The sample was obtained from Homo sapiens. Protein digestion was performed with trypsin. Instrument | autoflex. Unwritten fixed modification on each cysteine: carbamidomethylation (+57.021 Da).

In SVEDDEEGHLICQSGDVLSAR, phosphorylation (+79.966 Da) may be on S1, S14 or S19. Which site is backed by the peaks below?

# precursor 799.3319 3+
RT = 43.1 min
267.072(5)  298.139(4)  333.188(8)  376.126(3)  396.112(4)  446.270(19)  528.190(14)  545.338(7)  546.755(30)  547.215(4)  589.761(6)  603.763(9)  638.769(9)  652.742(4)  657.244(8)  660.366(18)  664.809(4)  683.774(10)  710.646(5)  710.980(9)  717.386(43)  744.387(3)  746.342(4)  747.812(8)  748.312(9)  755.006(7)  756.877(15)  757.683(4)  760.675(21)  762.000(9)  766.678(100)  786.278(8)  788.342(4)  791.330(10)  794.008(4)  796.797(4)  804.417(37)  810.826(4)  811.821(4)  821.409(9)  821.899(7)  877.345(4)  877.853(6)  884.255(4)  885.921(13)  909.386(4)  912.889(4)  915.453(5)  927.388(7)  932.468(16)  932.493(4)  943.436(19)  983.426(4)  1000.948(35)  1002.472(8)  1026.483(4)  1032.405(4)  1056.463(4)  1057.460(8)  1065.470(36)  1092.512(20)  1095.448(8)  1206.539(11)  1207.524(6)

Checked against y8 at 804.417, y18++ at 1000.948 and y19++ at 1065.470: S1 fits, no fit for S14. Evidence: y7 at 717.386, y8 at 804.417 and y19++ at 1065.470. Fits S1. Does not fit S19. The site is S1, and the peptide is written S(+79.97)VEDDEEGHLICQSGDVLSAR.

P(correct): 99%
Annotation:
- y3, 333.188
- y4, 446.270
- y5, 545.338
- y6, 660.366
- y7, 717.386
- y8, 804.417
- y9, 932.468
- y10, 1092.512
- y10++, 546.755
- y14++, 756.877
- y15++, 821.409
- y16++, 885.921
- y17++, 943.436
- y18++, 1000.948
- y19++, 1065.470
- y19+++, 710.646
- b2, 267.072
- b3, 396.112
- b7, 884.255
- b13++, 796.797
- b18++, 1032.405
- y9-NH3, 915.453
- y19-H2O++, 1056.463
- b3-H3PO4, 298.139
- b5-H3PO4, 528.190
- b6-H3PO4, 657.244
- b7-H3PO4, 786.278
- b10-H3PO4++, 547.215
- b11-H3PO4, 1206.539
- b11-H3PO4++, 603.763
- b12-H3PO4++, 683.774
- b13-H3PO4++, 747.812
- b14-H3PO4++, 791.330
- b16-H3PO4++, 877.345
- b18-H3PO4++, 983.426
- prec-H3PO4+++, 766.678
- CQS internal, 376.126
- y19+++ isotope, 710.980
- b13-H3PO4++ isotope, 748.312
- b16-H3PO4++ isotope, 877.853